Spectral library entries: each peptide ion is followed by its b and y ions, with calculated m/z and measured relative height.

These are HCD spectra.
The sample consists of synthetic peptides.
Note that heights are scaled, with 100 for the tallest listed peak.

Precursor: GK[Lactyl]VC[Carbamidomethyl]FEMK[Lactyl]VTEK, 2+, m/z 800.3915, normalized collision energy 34
• 147.113:20.2 = y1
• 258.145:100.0 = b2
• 276.155:7.7 = y2
• 357.213:24.7 = b3
• 377.203:21.8 = y3
• 476.271:17.6 = y4
• 671.823:3.3 = y10^2
• 676.388:13.7 = y5
• 807.428:20.6 = y6
• 924.395:12.8 = b7
• 936.471:14.6 = y7
• 1083.539:31.8 = y8

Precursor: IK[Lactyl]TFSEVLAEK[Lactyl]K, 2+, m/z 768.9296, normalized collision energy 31
• 147.113:47.3 = y1
• 314.207:95.2 = b2
• 347.229:57.0 = y2
• 380.234:2.6 = y6^2
• 415.255:40.4 = b3
• 439.237:12.8 = b7^2
• 476.271:25.3 = y3
• 488.271:5.9 = y8^2
• 495.779:1.6 = b8^2
• 547.309:52.1 = y4
• 612.330:29.3 = y10^2
• 660.393:29.8 = y5
• 759.461:25.8 = y6
• 778.398:14.3 = b6
• 888.504:9.4 = y7
• 975.536:22.8 = y8
• 990.551:0.5 = b8
• 1061.588:5.6 = b9
• 1122.604:18.6 = y9
• 1190.630:10.4 = b10
• 1223.652:100.0 = y10
• 1390.746:0.5 = b11
• 1423.768:3.7 = y11

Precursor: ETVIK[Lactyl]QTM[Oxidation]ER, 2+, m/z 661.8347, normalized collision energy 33
• 175.119:25.0 = y1
• 231.098:21.6 = b2
• 304.162:7.8 = y2
• 330.166:26.8 = b3
• 440.713:16.1 = y6^2
• 443.250:3.5 = b4
• 451.197:8.9 = y3
• 497.255:10.9 = y7^2
• 546.790:1.6 = y8^2
• 552.245:36.8 = y4
• 643.366:1.5 = b5
• 680.303:79.6 = y5
• 880.419:100.0 = y6
• 993.503:52.8 = y7
• 1092.572:15.1 = y8

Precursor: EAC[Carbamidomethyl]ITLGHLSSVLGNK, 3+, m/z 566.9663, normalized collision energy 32
• 147.113:53.7 = y1
• 201.087:45.1 = b2
• 216.134:4.1 = y4^2
• 261.156:33.4 = y2
• 318.177:24.1 = y3
• 361.118:15.7 = b3
• 409.243:3.0 = y8^2
• 431.261:32.3 = y4
• 441.711:6.6 = b8^2
• 477.772:27.4 = y9^2
• 506.283:76.8 = y10^2
• 530.330:8.4 = y5
• 541.769:0.9 = b10^2
• 562.825:32.5 = y11^2
• 575.249:2.9 = b5
• 613.349:100.0 = y12^2
• 617.362:30.7 = y6
• 669.891:40.2 = y13^2
• 691.361:2.6 = b13^2
• 704.394:52.5 = y7
• 719.872:1.3 = b14^2
• 749.906:10.7 = y14^2
• 785.424:4.6 = y15^2
• 817.478:39.8 = y8
• 954.537:13.9 = y9
• 1011.558:24.2 = y10
• 1124.642:1.8 = y11
• 1225.690:7.1 = y12

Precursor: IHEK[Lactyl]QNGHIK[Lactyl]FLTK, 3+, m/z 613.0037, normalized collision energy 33
• 147.113:55.3 = y1
• 248.160:48.5 = y2
• 251.150:100.0 = b2
• 361.245:18.2 = y3
• 380.193:19.6 = b3
• 440.220:6.9 = b7^2
• 479.790:11.8 = y7^2
• 508.313:25.0 = y4
• 508.749:37.7 = b8^2
• 565.291:7.0 = b9^2
• 580.309:8.5 = b4
• 629.351:9.3 = y10^2
• 665.349:59.0 = b10^2
• 708.367:4.0 = b5
• 708.429:42.0 = y5
• 729.409:25.4 = y11^2
• 738.883:35.1 = b11^2
• 793.930:47.3 = y12^2
• 795.425:5.7 = b12^2
• 821.513:45.8 = y6
• 862.460:16.7 = y13^2
• 879.432:23.9 = b7
• 958.572:10.6 = y7
• 1015.594:10.8 = y8
• 1016.491:15.9 = b8
• 1129.636:17.6 = y9
• 1257.695:5.4 = y10

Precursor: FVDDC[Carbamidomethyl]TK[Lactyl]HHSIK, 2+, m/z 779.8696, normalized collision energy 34
• 147.113:100.0 = y1
• 247.144:97.4 = b2
• 347.229:63.3 = y3
• 484.288:86.1 = y4
• 621.347:73.7 = y5
• 821.463:46.0 = y6
• 922.510:70.4 = y7

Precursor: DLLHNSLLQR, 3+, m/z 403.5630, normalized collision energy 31
• 175.119:100.0 = y1
• 208.634:7.9 = y3^2
• 229.118:15.2 = b2
• 240.134:0.8 = b4^2
• 265.176:1.4 = y4^2
• 303.178:35.8 = y2
• 308.692:0.7 = y5^2
• 340.672:3.3 = b6^2
• 342.202:0.8 = b3
• 397.214:0.9 = b7^2
• 416.262:96.8 = y3
• 434.243:41.6 = y7^2
• 479.261:4.0 = b4
• 490.785:36.3 = y8^2
• 529.346:12.4 = y4
• 593.304:8.5 = b5
• 616.378:10.1 = y5
• 680.336:19.5 = b6
• 730.421:37.2 = y6
• 793.420:4.7 = b7
• 867.480:1.8 = y7
• 906.504:0.3 = b8